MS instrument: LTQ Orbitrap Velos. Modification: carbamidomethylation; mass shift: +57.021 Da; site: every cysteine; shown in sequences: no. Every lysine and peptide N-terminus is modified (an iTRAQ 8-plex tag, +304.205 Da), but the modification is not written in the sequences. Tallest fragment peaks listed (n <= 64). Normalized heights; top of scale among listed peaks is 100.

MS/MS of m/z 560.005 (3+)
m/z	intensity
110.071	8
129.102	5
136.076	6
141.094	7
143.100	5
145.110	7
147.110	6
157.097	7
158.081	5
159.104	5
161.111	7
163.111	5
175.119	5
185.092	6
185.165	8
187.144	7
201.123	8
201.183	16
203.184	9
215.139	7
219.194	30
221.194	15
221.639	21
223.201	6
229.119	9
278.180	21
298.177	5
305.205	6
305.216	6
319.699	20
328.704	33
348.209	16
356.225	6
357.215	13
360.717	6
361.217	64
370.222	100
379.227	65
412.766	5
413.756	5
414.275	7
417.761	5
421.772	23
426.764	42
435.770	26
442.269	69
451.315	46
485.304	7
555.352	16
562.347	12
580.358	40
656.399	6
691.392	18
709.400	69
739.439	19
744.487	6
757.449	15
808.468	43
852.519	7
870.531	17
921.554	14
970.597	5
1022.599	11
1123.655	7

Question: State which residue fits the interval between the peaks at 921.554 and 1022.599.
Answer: The difference is 101.045, which corresponds to threonine (T), residue mass 101.048.

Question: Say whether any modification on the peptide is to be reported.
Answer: No, none.

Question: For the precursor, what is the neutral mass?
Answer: In daltons, 1676.993, from (m/z − 1.00728) × 3.

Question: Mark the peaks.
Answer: 451.315 y1; 580.358 y2; 709.400 y3; 808.468 y4; 921.554 y5; 1022.599 y6; 1123.655 y7; 442.269 b1; 221.639 b1++; 555.352 b2; 278.180 b2++; 656.399 b3; 328.704 b3++; 757.449 b4; 379.227 b4++; 870.531 b5; 435.770 b5++; 485.304 b6++; 562.347 y2-H2O; 691.392 y3-H2O; 319.699 b3-H2O++; 739.439 b4-H2O; 370.222 b4-H2O++; 852.519 b5-H2O; 426.764 b5-H2O++; 414.275 a1; 187.144 internal IT-CO; 201.123 internal VE-CO; 215.139 internal IT; 229.119 internal VE; 110.071 Imm-H; 305.216 whole tag

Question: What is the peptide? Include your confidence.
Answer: HITTLVEEK (near certain, 99%)

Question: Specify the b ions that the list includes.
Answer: b1, b2, b3, b4, b5 and b6.

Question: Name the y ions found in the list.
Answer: y1, y2, y3, y4, y5, y6 and y7.

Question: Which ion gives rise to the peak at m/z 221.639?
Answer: The identity of the m/z 221.639 peak is b1++: the first residue (H), charge 2+.